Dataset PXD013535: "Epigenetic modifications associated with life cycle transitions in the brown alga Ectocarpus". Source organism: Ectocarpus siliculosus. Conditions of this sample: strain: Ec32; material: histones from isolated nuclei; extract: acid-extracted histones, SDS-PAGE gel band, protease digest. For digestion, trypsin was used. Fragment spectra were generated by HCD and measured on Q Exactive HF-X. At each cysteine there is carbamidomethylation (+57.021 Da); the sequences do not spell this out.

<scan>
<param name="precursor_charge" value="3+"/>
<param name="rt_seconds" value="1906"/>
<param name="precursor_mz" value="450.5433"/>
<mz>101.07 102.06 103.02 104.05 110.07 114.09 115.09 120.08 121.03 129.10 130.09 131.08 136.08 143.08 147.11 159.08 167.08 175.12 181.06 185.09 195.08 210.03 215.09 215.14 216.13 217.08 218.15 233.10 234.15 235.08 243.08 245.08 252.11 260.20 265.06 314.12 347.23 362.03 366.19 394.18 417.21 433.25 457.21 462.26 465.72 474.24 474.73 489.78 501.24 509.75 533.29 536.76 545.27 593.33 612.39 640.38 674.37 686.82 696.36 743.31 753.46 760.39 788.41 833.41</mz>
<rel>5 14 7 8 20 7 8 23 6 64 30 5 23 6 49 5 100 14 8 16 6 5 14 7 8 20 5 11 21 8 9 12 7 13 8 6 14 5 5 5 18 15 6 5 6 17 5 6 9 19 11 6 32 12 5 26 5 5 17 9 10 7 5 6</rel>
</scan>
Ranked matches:
1) EMAANHYADLSK (firm, 99%)
PTMs: none | Theoretical neutral mass: 1348.6082 Da | Precursor error: -0.1 ppm | Matched intensity: 50% | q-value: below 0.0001 | From protein: nucleoside-diphosphate kinase (Esi_0101_0041, D7FGR6) | Order taken from the database: E1-M2, A4-N5
Interpreted peaks:
102.06	a1
104.05	imm(M)
110.07	imm(H)
115.09	int AA-CO
129.10	y1-H2O
130.09	y1-NH3
136.08	imm(Y)
143.08	int AA
147.11	y1
216.13	y2-H2O
233.10	a2
234.15	y2
243.08	b2-H2O
252.11	int NH
314.12	b3-H2O
347.23	y3
394.18	int AANH
417.21	y7^2+
462.26	y4
465.72	y8-NH3^2+
501.24	y9-NH3^2+
509.75	y9^2+
533.29	y5
536.76	y10-NH3^2+
545.27	y10^2+
696.36	y6
833.41	y7